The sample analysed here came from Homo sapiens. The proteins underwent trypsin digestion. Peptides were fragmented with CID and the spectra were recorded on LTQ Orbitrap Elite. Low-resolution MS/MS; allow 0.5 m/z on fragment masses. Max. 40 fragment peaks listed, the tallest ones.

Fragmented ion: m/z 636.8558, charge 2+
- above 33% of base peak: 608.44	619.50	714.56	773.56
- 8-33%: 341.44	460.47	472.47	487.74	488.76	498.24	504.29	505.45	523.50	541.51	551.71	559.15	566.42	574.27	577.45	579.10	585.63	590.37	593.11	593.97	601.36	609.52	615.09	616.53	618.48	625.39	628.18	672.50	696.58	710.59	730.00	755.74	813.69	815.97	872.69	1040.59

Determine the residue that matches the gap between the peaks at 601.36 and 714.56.
That is a gap of 113.20, so it matches leucine or isoleucine (L/I) (residue mass 113.08).

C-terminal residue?
Threonine, symbol T.

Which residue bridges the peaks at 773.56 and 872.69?
A difference of 99.13 is observed; it matches valine (V), residue mass 99.07.

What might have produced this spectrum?
GVDEVTIVNILT 99%

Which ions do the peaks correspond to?
460.47 y4, 541.51 y5-H2O, 601.36 b6, 628.18 precursor-H2O 2+, 672.50 y6, 696.58 b7-H2O, 714.56 b7, 773.56 y7, 813.69 b8, 872.69 y8, 1040.59 b10

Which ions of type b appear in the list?
b6, b7, b8 and b10.

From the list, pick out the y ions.
y4, y6, y7 and y8.

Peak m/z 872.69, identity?
That peak, m/z 872.69, is y8: the last 8 residues (VTIVNILT), charge 1+.

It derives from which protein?
Annexin A2 (ANXA2, P07355), residues 50 to 61.